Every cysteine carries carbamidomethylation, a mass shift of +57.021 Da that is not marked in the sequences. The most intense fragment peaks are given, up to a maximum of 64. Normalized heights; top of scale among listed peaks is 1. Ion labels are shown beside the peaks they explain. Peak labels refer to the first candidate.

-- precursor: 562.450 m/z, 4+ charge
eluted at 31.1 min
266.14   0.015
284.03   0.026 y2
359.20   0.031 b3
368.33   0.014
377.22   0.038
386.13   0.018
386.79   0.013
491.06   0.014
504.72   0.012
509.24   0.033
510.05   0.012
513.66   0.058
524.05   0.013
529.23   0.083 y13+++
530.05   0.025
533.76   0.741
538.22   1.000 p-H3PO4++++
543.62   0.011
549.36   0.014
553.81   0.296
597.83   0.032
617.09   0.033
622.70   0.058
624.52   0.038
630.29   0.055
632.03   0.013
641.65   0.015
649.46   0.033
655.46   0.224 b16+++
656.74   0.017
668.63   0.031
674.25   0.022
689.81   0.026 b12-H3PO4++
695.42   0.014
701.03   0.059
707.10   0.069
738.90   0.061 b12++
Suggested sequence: KDDS[Phospho]HS[Phospho]AEDSEDEKDDHK [tentative, 45%]; alternatively KDDS[Phospho]HSAEDS[Phospho]EDEKDDHK [doubtful, 30%]; alternatively KDDSHS[Phospho]AEDS[Phospho]EDEKDDHK [doubtful, 20%]
Positional isomers that this scan does not fully resolve.
Protein match: Nuclear ubiquitous casein and cyclin-dependent kinase substrate 1 (Nucks1, Q80XU3)
Organism: Mus musculus
Observed mass: 2245.771 Da

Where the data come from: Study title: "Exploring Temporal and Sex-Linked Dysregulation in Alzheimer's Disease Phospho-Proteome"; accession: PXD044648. Taxonomy: Mus musculus. Sample details: material: hippocampus; time: 9 months of age; extract: TiO2-enriched phosphopeptides. The digesting enzyme was trypsin. Spectra were recorded on LTQ Orbitrap Elite using CID fragmentation. Fragment tolerance: 0.5 m/z.